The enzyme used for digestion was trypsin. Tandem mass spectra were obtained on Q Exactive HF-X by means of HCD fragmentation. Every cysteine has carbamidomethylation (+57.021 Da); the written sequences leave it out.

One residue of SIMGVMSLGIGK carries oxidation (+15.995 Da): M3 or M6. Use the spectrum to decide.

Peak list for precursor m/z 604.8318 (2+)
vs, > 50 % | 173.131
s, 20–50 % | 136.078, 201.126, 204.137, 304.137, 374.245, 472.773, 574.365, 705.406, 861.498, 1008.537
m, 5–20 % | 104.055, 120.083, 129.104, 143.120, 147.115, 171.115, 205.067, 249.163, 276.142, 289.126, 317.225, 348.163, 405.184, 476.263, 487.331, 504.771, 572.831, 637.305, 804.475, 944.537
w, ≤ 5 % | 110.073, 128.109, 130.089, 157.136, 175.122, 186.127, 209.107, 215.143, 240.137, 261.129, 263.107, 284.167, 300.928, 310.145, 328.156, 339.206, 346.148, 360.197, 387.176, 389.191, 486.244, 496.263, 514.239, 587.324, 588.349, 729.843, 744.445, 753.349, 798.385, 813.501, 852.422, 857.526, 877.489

Modified at M3: SIM[Oxidation]GVMSLGIGK. There is a fit between b3+ at 348.163, y7+ at 705.406 and y9+ at 861.498 and M3, and none between b3+ at 348.163, y7+ at 705.406 and y9+ at 861.498 and M6.

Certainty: high, 99%
Fragment ions: [(173.131, "a2+"), (705.406, "y7+"), (861.498, "y9+"), (201.126, "b2+"), (204.137, "y2+"), (1008.537, "y10+"), (472.773, "y10-CH4SO++"), (574.365, "y6+"), (304.137, "internal M[Oxidation]GV"), (374.245, "y4+"), (944.537, "y10-CH4SO+"), (504.771, "y10++"), (205.067, "internal M[Oxidation]G"), (129.104, "y1-H2O+"), (348.163, "b3+"), (143.120, "internal LG-CO"), (487.331, "y5+"), (804.475, "y8+"), (572.831, "parent-CH4SO++"), (147.115, "y1+"), (405.184, "b4+"), (317.225, "y3+"), (171.115, "internal LG"), (104.055, "imm. M"), (186.127, "y2-H2O+"), (261.129, "internal IM[Oxidation]"), (130.089, "y1-NH3+"), (486.244, "b5-H2O+"), (496.263, "y10-NH3++"), (284.167, "b3-CH4SO+"), (387.176, "b4-H2O+"), (389.191, "internal MSLG")]